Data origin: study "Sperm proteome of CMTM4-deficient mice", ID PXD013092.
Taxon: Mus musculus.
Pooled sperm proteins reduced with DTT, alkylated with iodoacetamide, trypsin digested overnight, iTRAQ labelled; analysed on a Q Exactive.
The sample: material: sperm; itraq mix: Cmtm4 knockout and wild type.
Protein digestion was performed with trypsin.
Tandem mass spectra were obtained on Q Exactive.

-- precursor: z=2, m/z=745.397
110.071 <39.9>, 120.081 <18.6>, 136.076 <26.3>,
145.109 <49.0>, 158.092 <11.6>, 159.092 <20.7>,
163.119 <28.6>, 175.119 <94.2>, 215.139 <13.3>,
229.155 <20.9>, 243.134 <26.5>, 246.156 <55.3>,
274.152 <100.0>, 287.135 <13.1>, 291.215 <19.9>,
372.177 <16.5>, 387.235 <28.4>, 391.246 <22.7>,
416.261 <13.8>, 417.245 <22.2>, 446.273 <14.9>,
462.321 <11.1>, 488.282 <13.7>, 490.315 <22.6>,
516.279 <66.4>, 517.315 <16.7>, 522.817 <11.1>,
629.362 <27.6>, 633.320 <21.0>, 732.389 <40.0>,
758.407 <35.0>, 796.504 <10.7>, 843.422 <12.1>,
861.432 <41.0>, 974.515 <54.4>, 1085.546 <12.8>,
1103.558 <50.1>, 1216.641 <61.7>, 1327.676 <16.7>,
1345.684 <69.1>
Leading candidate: (itraq4)-EIELEVSEIER (prob. 99%)
PTMs: an iTRAQ 4-plex tag on the N-terminus | Explained intensity: 69% | Bond coverage: 8 of 10 | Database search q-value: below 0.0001 | From protein: Proteasome subunit alpha type-8 (Psma8, Q9CWH6) | Position in protein: 226-236 | Species: Mus musculus | Observed mass: 1488.779 Da
Peak identities:
* 175.119 = y1
* 417.245 = y3
* 633.320 = y5
* 732.389 = y6
* 861.432 = y7
* 974.515 = y8
* 1103.558 = y9
* 1216.641 = y10
* 274.152 = b1
* 387.235 = b2
* 516.279 = b3
* 629.362 = b4
* 758.407 = b5
* 158.092 = y1-NH3
* 287.135 = y2-NH3
* 843.422 = y7-H2O
* 1085.546 = y9-H2O
* 246.156 = a1
* 488.282 = a3
* 215.139 = int IE-CO
* 243.134 = int IE
* 372.177 = int ELE
* 145.109 = whole tag